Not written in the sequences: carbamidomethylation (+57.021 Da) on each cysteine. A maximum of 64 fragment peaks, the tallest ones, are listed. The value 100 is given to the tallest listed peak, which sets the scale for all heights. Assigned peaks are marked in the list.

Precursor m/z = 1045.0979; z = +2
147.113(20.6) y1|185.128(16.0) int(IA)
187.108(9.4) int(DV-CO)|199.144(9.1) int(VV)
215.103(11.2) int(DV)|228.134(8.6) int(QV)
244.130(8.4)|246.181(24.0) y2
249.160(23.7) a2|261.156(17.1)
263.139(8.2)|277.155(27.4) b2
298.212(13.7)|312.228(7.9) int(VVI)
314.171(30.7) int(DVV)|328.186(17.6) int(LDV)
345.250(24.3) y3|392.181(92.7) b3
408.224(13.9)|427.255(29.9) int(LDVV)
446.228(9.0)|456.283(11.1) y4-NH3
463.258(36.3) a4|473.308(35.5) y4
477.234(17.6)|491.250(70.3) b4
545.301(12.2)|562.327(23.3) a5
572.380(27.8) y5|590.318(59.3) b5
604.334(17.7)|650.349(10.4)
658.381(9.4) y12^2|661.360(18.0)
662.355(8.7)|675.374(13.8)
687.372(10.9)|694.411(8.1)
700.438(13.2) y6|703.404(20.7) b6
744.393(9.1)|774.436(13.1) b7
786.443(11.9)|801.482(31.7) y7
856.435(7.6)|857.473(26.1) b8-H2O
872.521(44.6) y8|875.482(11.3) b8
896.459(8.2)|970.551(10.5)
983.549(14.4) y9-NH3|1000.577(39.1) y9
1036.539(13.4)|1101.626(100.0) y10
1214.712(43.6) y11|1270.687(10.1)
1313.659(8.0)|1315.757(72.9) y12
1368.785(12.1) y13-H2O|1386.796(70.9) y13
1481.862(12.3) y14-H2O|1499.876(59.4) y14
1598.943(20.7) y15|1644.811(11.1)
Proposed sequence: YLDVVIATLTQATQVQVVK [confident, 99%]
Elemental formula: C95H161N23O29
Precursor mass error: -0.9 ppm
Share of listed intensity explained: 82%
Bond coverage: 17 of 18
Organism: Nematostella vectensis
Precursor neutral mass: 2088.181 Da
Residues whose order the peaks leave open: Y1-L2

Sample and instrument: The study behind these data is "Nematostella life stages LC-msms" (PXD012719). Sample source (organism): Nematostella vectensis. Proteolysis was carried out with trypsin. Acquisition details: instrument Q Exactive, fragmentation HCD.